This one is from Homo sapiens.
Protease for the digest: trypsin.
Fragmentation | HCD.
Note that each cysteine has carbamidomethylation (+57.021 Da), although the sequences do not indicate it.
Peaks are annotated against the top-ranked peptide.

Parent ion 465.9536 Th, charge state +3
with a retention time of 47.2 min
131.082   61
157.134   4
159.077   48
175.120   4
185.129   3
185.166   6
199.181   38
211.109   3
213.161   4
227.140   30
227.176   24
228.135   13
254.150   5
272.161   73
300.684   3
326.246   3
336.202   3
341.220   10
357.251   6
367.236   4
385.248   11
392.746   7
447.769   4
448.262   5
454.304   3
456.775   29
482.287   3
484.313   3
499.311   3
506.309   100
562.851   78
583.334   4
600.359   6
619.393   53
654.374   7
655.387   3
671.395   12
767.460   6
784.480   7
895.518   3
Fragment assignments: y1 175.120; y4 499.311; y5 600.359; y5++ 300.684; y6 671.395; y6++ 336.202; y7 784.480; y7++ 392.746; y8++ 456.775; y9++ 506.309; y11++ 619.393; b2 159.077; b3 272.161; b4 385.248; b5 484.313; b11++ 562.851; y4-NH3 482.287; y5-NH3 583.334; y6-NH3 654.374; y7-NH3 767.460; y8-NH3 895.518; y8-H2O++ 447.769; y8-NH3++ 448.262; b3-H2O 254.150; b4-H2O 367.236; a2 131.082; a4 357.251; int(AL-CO) 157.134; int(AL) 185.129; int(LV-CO) 185.166; int(LL-CO) 199.181; int(LV) 213.161; int(LL) 227.176; int(VQ) 228.135; int(LLV) 326.246; int(LVQ) 341.220; int(LLVQ) 454.304
Candidate: SALLVQLATARPR - 99%
Elemental formula: C61H110N20O17
Theoretical neutral mass: 1394.8358 Da
Precursor error: +2.3 ppm
Explained intensity: 95%
Source protein: tRNA-splicing endonuclease subunit Sen34 (TSEN34, Q9BSV6)
Taxon: Homo sapiens